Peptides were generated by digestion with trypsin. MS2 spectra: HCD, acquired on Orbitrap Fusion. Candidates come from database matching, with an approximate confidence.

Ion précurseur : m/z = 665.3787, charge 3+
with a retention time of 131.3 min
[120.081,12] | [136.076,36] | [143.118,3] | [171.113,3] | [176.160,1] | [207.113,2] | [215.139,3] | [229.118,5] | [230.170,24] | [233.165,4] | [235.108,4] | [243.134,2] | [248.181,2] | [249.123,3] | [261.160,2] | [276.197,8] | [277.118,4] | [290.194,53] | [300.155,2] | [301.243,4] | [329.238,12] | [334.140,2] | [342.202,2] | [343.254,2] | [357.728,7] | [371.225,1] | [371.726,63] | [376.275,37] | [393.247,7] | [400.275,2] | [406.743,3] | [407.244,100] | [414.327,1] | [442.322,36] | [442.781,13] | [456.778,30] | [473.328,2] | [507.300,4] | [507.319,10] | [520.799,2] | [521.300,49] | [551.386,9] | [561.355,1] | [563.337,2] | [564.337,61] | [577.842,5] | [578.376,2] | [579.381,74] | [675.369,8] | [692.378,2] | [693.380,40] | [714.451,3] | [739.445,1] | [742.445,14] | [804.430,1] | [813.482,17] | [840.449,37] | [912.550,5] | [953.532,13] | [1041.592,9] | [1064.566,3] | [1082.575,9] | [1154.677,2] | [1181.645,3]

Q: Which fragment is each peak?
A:
* 120.08 = immonium F
* 136.08 = immonium Y
* 143.12 = internal AV-CO
* 171.11 = internal AV
* 207.11 = internal YA-CO
* 215.14 = internal EL-CO
* 229.12 = internal VE
* 230.17 = cleaved tag
* 233.17 = internal LF-CO
* 235.11 = internal YA
* 243.13 = internal EL
* 249.12 = internal FE-CO
* 261.16 = internal LF
* 277.12 = internal FE
* 290.19 = b3++
* 300.16 = internal AVE
* 301.24 = a1
* 329.24 = b1
* 334.14 = internal FEG
* 342.20 = internal VEL
* 371.73 = b4++
* 376.28 = y1
* 407.24 = b5++
* 414.33 = a2
* 442.32 = b2
* 456.78 = b6++
* 507.32 = y2
* 521.30 = b7++
* 551.39 = a3
* 564.34 = y3
* 577.84 = b8++
* 579.38 = b3
* 675.37 = y4-H2O
* 693.38 = y4
* 714.45 = a4
* 742.45 = b4
* 813.48 = b5
* 840.45 = y5
* 912.55 = b6
* 953.53 = y6
* 1041.59 = b7
* 1064.57 = y7-H2O
* 1082.58 = y7
* 1154.68 = b8
* 1181.65 = y8

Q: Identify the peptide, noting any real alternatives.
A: (tmt)-VLHYAVELFEGMK(tmt)
P(correct): 99%